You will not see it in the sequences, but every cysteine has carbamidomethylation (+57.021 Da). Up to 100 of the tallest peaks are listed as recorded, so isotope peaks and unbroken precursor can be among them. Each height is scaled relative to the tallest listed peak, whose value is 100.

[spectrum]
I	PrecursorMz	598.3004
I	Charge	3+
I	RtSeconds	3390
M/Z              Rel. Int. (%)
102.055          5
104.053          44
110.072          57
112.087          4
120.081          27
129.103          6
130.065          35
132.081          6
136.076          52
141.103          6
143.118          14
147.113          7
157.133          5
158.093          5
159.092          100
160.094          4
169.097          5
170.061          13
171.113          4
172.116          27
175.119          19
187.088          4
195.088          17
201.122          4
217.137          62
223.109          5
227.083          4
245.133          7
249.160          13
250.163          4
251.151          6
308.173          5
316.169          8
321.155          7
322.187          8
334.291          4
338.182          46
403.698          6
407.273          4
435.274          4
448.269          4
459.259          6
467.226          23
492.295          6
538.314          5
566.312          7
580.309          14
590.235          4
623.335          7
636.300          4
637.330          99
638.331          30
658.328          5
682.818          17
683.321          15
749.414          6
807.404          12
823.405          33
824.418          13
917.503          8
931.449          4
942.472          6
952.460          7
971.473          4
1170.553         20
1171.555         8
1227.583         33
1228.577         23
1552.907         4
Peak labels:
175.12  y(1) +R
338.18  y(2) +Y
467.23  y(3) +E
580.31  y(4) +L
637.33  y(5) +G
823.41  y(6) +W
1170.55  y(9) +PSY
1227.58  y(10) +G
682.82  y(11)²⁺ +H
245.13  b(2) +ML
316.17  b(3) +A
566.31  b(5) +LH
623.34  b(6) +G
158.09  y(1)-NH3
321.16  y(2)-NH3
403.70  y(6)-NH3²⁺
952.46  b(9)-H2O
217.14  a(2)
538.31  a(5)
143.12  internal GL-CO
171.11  internal GL
195.09  internal HG
251.15  internal LH
308.17  internal LHG
322.19  internal ALH
435.27  internal LALH
102.06  E immonium
104.05  M immonium
110.07  H immonium
112.09  R-NH3 immonium
136.08  Y immonium
159.09  W immonium
160.09  W immonium iso1
638.33  y(5) iso1
683.32  y(11)²⁺ iso1
1171.56  y(9) iso1
1228.58  y(10) iso1
Suggested sequence: MLALHGPSYWGLEYR - confident
Modifications: none
Chemical formula: C84H121N21O21S
Explained intensity: 75%
Cleavages seen: 11 of 14
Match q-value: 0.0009
Observed mass: 1791.879 Da

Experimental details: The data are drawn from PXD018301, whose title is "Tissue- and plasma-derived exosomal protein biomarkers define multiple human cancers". Organisms in this study: Homo sapiens and Mus musculus. The sample: strain: AsPC-1 (pancreatic cancer cell line); material: exosomes from cell culture supernatant; extract: sequential ultracentrifugation, tryptic digest. Protein digestion was performed with trypsin. Spectra were acquired by HCD fragmentation.